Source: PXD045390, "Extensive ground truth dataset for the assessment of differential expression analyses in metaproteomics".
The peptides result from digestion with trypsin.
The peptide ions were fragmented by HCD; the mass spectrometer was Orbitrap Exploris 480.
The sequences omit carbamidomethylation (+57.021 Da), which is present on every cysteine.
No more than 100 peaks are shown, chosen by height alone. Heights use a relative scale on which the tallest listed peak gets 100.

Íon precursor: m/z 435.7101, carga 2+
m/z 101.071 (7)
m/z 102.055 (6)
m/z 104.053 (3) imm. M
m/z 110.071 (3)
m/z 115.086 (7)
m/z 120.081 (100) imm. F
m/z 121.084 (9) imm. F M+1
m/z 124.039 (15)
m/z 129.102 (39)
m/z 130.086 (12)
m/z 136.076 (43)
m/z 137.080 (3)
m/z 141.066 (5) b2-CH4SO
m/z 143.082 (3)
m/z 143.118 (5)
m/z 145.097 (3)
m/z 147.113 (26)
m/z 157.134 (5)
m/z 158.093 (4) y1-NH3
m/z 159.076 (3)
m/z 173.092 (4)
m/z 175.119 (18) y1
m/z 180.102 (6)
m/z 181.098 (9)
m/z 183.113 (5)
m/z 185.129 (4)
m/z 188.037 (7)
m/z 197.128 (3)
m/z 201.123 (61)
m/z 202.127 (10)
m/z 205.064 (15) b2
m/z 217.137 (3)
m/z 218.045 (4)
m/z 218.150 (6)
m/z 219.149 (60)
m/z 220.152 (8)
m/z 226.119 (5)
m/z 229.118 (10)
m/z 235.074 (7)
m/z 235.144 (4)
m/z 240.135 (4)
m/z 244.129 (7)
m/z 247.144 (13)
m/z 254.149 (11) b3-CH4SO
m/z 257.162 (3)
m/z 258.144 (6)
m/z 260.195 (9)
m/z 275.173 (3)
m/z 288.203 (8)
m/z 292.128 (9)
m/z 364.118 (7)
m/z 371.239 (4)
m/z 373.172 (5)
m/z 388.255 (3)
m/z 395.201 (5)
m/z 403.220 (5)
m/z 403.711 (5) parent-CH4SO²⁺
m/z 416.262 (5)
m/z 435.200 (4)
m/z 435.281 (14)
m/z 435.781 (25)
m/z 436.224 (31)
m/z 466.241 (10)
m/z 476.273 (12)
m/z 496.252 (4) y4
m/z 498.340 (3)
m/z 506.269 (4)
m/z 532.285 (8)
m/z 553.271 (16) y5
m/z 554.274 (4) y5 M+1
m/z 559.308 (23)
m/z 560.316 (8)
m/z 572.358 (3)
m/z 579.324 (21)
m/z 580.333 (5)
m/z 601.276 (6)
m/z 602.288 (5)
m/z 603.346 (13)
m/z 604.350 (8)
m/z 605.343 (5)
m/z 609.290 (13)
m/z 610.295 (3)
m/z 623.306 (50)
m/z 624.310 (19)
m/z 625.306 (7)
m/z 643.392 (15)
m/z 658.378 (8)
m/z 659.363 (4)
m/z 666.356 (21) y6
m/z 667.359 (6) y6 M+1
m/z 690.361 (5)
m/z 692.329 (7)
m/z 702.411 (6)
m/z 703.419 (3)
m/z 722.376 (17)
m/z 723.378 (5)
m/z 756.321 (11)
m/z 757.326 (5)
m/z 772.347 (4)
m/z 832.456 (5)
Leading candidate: GM[+15.9949]LGFSSR
Certainty: probable, 95%
Mods: oxidation on M2
Molecular formula: C36H59N11O12S
Explained intensity: 20%
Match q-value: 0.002
Order taken from the database: G1-M2, F5-S7